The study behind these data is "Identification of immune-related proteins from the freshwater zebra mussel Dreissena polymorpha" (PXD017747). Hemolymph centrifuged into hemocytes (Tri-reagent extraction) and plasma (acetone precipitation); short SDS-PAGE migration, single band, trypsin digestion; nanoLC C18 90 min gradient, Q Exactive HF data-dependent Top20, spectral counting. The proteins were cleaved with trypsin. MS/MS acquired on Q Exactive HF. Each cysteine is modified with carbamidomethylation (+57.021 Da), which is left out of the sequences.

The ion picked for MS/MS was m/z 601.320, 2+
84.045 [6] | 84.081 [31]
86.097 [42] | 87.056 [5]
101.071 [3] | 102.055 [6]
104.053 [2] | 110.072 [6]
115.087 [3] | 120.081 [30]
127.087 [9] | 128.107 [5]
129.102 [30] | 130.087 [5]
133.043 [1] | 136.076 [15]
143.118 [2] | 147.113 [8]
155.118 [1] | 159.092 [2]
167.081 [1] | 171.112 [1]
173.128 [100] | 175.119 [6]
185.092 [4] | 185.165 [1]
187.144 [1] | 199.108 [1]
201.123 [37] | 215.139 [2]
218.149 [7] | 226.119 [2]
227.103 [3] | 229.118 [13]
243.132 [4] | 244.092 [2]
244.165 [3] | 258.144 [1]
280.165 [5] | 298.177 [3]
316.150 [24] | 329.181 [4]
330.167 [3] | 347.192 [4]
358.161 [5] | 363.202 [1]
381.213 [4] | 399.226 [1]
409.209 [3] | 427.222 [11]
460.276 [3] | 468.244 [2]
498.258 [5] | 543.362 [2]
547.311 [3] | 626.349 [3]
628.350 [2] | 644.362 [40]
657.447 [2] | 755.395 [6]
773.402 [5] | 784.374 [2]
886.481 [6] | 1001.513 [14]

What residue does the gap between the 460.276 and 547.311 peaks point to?
Between the peaks lies a gap of 87.035, matching serine (S), for which the residue mass is 87.032.

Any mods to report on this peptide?
No modifications to list.

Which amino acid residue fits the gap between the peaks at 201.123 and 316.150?
Spacing 115.027 -> aspartate (D), residue mass 115.027.

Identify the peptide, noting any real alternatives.
SIDLEPSLEAK
Confidence: very high
Lower-ranked matches: -

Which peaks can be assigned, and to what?
147.113,y1
218.149,y2
347.192,y3
460.276,y4
547.311,y5
644.362,y6
773.402,y7
886.481,y8
1001.513,y9
201.123,b2
316.150,b3
129.102,y1-H2O
130.087,y1-NH3
329.181,y3-H2O
330.167,y3-NH3
626.349,y6-H2O
755.395,y7-H2O
173.128,a2
167.081,internal PS-H2O
185.092,internal PS
199.108,internal EP-CO
215.139,internal LE-CO
227.103,internal EP
229.118,internal ID
243.132,internal LE
280.165,internal PSL-H2O
298.177,internal PSL
358.161,internal DLE
498.258,internal PSLEA
84.045,imm(E-H2O)
84.081,imm(K-NH3)
86.097,imm(L/I)
102.055,imm(E)

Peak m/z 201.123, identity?
The ion b2 gives the peak at m/z 201.123; it corresponds to the first 2 residues (SI), charge 1+.

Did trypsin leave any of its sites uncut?
None present.

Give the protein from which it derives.
Golgi apparatus protein 1 (DPMN_176570, A0A9D4EBJ9), residues 654 to 664 (shared; other genes: 1).

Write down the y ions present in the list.
y1, y2, y3, y4, y5, y6, y7, y8 and y9.